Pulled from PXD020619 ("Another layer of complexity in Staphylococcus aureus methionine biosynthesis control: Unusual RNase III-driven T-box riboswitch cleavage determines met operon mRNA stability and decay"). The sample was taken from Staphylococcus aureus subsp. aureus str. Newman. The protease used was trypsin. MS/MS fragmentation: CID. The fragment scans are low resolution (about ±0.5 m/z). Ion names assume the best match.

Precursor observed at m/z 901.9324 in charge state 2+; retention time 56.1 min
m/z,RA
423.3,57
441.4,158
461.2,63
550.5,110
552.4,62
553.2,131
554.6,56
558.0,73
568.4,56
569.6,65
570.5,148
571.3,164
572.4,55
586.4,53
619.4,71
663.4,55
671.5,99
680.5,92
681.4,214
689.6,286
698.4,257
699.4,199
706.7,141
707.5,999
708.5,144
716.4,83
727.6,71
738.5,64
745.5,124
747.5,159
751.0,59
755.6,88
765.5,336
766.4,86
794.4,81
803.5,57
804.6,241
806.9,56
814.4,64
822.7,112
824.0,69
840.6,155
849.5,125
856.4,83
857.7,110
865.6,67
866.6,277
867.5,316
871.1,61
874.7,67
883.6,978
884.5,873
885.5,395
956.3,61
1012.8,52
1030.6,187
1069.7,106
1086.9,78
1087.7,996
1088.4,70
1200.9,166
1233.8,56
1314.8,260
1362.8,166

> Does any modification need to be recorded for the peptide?
Yes. What should be reported: a heavy SILAC label on K17.

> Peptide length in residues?
It contains 17 residues.

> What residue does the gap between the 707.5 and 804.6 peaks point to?
Peak-to-peak difference 97.1; matches proline (P), residue mass 97.1.

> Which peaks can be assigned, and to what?
441.4 (y4), 570.5 (y5 +E), 707.5 (y6 +H), 804.6 (y7 +P), 1030.6 (y9 +EP), 1087.7 (y10 +G), 1200.9 (y11 +L), 1314.8 (y12 +N), 751.0 (y13^2+ +W), 716.4 (b7), 1233.8 (b12), 1362.8 (b13 +E), 423.3 (y4-H2O), 552.4 (y5-H2O), 883.6 (y8-H2O), 1069.7 (y10-H2O), 586.4 (b6-NH3), 698.4 (b7-H2O), 755.6 (b8-H2O), 745.5 (a8), 708.5 (y6 isotope)

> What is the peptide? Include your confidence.
GTGSWNLGEPPHEGTQK[+8.0142] (near certain, 99%)